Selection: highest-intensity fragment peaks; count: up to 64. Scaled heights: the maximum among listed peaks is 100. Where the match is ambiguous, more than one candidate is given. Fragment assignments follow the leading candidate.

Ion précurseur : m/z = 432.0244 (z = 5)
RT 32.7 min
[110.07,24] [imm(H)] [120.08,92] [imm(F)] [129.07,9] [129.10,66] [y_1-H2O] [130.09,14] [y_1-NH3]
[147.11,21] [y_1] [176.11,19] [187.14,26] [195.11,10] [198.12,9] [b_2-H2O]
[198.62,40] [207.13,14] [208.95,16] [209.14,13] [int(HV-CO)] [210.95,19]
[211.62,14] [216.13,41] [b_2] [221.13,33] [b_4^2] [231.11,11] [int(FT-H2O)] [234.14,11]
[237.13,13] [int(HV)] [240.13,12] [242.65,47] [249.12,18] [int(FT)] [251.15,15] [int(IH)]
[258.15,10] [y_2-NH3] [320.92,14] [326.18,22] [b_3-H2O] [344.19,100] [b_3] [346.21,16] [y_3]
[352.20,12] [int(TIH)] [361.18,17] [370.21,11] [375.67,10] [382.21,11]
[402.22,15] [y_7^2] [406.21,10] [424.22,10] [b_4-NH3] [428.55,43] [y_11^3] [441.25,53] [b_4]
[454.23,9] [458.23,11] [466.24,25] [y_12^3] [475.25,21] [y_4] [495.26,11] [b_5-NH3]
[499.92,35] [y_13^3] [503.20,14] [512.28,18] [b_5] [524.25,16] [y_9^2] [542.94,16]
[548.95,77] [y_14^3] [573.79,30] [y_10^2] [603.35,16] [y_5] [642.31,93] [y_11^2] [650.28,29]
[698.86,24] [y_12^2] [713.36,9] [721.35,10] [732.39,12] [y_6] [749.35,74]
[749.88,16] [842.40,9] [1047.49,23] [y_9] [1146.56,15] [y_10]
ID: SKQPAFTIHVDEAEKEAQK [0.99]
Chemical formula: C94H150N26O32
Precursor error: -2.5 ppm
Explained intensity: 68%
Protein: Cyclin-A2 (CCNA2, P20248)
Taxon: Homo sapiens
Stretches of unproven order: S1-K2, D11-E12, A17-Q18

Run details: Species: Homo sapiens. The fragmentation method was HCD.